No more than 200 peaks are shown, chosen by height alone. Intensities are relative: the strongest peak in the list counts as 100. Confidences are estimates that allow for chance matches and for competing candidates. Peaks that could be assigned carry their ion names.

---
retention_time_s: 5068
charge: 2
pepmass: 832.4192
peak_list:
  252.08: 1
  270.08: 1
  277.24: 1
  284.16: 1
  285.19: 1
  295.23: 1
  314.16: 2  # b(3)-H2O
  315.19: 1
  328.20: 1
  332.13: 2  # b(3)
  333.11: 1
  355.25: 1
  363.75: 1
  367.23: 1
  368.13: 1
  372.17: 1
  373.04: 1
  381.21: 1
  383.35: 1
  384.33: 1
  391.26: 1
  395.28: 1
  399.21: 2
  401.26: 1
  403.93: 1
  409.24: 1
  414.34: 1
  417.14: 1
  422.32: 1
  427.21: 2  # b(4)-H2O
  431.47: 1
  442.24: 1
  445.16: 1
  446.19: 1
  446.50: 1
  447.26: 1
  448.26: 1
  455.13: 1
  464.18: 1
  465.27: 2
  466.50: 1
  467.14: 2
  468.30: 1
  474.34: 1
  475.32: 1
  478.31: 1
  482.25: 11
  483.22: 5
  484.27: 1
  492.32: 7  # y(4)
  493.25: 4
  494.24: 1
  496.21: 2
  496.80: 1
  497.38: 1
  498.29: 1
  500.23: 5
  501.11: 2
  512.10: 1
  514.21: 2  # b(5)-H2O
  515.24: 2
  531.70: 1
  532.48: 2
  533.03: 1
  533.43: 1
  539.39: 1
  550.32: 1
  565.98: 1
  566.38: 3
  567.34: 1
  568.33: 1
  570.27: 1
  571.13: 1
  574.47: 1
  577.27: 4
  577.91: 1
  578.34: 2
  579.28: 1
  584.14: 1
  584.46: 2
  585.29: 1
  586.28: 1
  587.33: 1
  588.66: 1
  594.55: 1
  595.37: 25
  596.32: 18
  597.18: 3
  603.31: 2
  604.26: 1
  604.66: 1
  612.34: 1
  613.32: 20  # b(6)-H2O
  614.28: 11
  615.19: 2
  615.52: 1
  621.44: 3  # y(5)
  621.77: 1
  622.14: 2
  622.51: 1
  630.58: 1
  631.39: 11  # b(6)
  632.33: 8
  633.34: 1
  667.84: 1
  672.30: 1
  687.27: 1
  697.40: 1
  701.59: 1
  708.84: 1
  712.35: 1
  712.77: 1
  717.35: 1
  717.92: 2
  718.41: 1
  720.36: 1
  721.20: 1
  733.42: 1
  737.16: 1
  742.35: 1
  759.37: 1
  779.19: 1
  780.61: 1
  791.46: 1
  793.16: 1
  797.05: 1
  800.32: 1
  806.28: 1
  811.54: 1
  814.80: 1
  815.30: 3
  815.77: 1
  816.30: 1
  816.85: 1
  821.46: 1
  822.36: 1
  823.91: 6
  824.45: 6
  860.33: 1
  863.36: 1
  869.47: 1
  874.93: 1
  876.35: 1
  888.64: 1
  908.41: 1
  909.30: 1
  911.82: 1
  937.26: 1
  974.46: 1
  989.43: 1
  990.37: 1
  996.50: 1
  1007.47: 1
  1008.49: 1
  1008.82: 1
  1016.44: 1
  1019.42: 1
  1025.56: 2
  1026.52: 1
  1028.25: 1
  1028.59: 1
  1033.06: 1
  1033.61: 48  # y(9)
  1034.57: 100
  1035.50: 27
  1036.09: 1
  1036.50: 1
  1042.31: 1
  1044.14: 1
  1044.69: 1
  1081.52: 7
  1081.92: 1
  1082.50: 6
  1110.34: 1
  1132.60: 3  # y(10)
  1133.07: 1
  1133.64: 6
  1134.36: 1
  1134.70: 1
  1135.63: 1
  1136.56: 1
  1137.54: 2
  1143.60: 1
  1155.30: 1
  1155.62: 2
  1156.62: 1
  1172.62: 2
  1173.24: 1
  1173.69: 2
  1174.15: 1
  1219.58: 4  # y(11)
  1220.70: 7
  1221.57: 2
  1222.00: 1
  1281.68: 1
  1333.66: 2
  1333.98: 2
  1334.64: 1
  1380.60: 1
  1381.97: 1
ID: TETLSVPDTVEPTFK
Match confidence: 0.99
Modified residues: none | Calculated mass: 1662.8352 Da | Precursor error: -6.8 ppm | Matched intensity: 21% | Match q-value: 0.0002 | Observed mass: 1662.824 Da | Order taken from the database: T1-T3, P7-V10, P12-K15

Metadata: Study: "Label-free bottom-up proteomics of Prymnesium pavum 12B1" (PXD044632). The sample analysed here came from Prymnesium parvum. The sample: strain: 12B1; material: lyophilized cell pellet; extract: tryptic peptides (urea/SDS lysate). Protease: trypsin. How were the spectra acquired? On Orbitrap Fusion, using CID. Fragment m/z values are accurate only to about 0.5.